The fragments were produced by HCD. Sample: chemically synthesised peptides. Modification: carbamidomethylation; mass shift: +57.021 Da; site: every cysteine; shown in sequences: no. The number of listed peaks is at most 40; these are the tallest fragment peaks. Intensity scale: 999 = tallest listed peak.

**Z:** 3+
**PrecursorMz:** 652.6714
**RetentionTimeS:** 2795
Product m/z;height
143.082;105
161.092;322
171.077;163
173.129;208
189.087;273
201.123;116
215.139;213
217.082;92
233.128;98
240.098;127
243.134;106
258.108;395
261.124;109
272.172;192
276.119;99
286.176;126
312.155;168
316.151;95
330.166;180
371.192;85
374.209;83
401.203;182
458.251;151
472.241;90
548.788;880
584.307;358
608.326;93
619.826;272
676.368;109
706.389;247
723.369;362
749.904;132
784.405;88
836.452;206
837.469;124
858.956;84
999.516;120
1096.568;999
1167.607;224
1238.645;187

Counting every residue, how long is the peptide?
18 residues.

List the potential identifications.
TSSLDTLAAPYLAGHWPR
Estimated confidence: near certain, 99%

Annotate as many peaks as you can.
143.082 → internal-AA
161.092 → a(2)
171.077 → b(2)-18
173.129 → internal-SL-28
189.087 → b(2)
201.123 → internal-SL
215.139 → internal-TL
217.082 → internal-DT
233.128 → internal-PY-28
258.108 → b(3)-18
261.124 → internal-PY
272.172 → y(2)
276.119 → b(3)
286.176 → internal-TLA
312.155 → internal-LDT-18
316.151 → internal-SLD
330.166 → internal-LDT
371.192 → b(4)-18
374.209 → internal-PYL
401.203 → internal-DTLA
458.251 → y(3)
548.788 → y(9)^2
584.307 → y(10)^2
619.826 → y(11)^2
676.368 → y(12)^2
723.369 → y(6)
784.405 → y(14)^2
836.452 → y(7)
999.516 → y(8)
1096.568 → y(9)
1167.607 → y(10)
1238.645 → y(11)

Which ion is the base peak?
You are looking at y(9) at m/z 1096.568, which corresponds to the last 9 residues (PYLAGHWPR), charge 1+.

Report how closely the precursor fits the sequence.
That is an error of +1.2 ppm, since the calculated m/z is 652.6706.